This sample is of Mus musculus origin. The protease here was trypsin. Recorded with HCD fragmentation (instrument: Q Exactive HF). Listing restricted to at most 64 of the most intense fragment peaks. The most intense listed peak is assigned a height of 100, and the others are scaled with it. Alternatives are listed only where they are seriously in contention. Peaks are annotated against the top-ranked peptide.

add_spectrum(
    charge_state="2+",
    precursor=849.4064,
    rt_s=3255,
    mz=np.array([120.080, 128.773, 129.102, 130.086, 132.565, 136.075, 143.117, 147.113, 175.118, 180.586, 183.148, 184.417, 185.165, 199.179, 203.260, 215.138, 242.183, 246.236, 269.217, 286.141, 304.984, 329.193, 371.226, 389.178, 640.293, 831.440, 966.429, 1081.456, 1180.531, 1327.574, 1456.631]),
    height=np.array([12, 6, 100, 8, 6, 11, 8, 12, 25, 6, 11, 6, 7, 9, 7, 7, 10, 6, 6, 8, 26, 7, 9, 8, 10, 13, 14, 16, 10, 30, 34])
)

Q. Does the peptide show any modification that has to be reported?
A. No, there is none to report.

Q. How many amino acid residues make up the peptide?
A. Residues: 13.

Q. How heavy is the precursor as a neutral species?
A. First m/z − 1.00728, then × 2: 1696.798 Da.

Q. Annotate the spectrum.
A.
175.118  y1
640.293  y5
966.429  y7
1081.456  y8
1180.531  y9
1327.574  y10
1456.631  y11
242.183  b2
371.226  b3
120.080  Imm-F
136.075  Imm-Y

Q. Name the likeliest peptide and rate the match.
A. LKEFVDYYYSTNR
Estimated confidence: secure, 99%
Not ruled out: none in contention

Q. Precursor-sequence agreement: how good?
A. With a calculated m/z of 849.4121, the error comes to -6.7 ppm.

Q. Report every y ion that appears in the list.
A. y1, y5, y7, y8, y9, y10 and y11.

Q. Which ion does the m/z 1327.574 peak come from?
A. m/z: 1327.574 | Ion: y10 | Description: the last 10 residues (FVDYYYSTNR), charge 1+